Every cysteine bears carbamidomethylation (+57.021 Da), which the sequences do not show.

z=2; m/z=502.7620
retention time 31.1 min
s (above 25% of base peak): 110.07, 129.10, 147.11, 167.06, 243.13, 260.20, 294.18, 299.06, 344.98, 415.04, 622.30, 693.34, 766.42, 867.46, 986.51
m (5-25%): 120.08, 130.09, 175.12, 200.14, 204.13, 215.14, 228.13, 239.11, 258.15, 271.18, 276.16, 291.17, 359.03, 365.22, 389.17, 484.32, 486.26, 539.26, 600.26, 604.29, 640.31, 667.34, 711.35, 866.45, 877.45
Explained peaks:
y(1)+ +K: 147.11
y(2)+ +F: 294.18
y(3)+ +A: 365.22
y(6)+ +SNT: 667.34
y(7)+ +V: 766.42
y(8)+ +T: 867.46
b(2)+ +HT: 239.11
b(5)+ +VSN: 539.26
b(6)+ +T: 640.31
b(7)+ +A: 711.35
y(1)-H2O+: 129.10
y(1)-NH3+: 130.09
b(6)-H2O+: 622.30
b(7)-H2O+: 693.34
immonium H: 110.07
immonium F: 120.08
Matches:
- HTVSNTAFK, confident, 99%
PTMs: none; Chemical formula: C44H69N13O14; Share of listed intensity explained: 44%; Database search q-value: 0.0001; Observed mass: 1003.509 Da; Residues whose order the peaks leave open: S4-N5

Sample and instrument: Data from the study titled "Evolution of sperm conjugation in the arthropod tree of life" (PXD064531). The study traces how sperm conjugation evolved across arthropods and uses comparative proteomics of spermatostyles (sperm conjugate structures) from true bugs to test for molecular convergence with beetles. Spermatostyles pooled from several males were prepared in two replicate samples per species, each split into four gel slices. Recorded for this sample: organism: Cuerna striata; material: spermatostyles (pooled from several males); extract: SDS-PAGE gel slice, in-gel tryptic digest; fraction: gel slice 3. Protease used: trypsin. The experiment used Orbitrap Fusion Lumos as its mass spectrometer.